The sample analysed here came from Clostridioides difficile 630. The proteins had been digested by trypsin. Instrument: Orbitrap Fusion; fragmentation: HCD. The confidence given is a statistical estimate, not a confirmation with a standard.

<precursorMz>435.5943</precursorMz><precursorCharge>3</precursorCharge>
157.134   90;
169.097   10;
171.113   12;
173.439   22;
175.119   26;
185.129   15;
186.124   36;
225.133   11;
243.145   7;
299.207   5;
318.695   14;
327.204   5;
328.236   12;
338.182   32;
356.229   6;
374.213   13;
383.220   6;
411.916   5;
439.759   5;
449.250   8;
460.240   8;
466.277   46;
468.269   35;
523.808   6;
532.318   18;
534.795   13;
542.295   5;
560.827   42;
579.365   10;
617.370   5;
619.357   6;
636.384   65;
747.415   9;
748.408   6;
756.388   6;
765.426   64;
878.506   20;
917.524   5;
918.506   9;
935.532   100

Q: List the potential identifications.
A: {"ALGKGLEGLKYR": "high"}

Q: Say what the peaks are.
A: 175.12 [y1] | 338.18 [y2] | 466.28 [y3] | 579.37 [y4] | 636.38 [y5] | 318.70 [y5++] | 765.43 [y6] | 383.22 [y6++] | 878.51 [y7] | 439.76 [y7++] | 935.53 [y8] | 468.27 [y8++] | 532.32 [y9++] | 560.83 [y10++] | 617.37 [y11++] | 411.92 [y11+++] | 185.13 [b2] | 449.25 [y3-NH3] | 619.36 [y5-NH3] | 747.42 [y6-H2O] | 374.21 [y6-H2O++] | 917.52 [y8-H2O] | 918.51 [y8-NH3] | 523.81 [y9-NH3++] | 157.13 [a2] | 171.11 [internal-LG] | 186.12 [internal-GK] | 243.15 [internal-GKG] | 299.21 [internal-LGK] | 356.23 [internal-LGKG]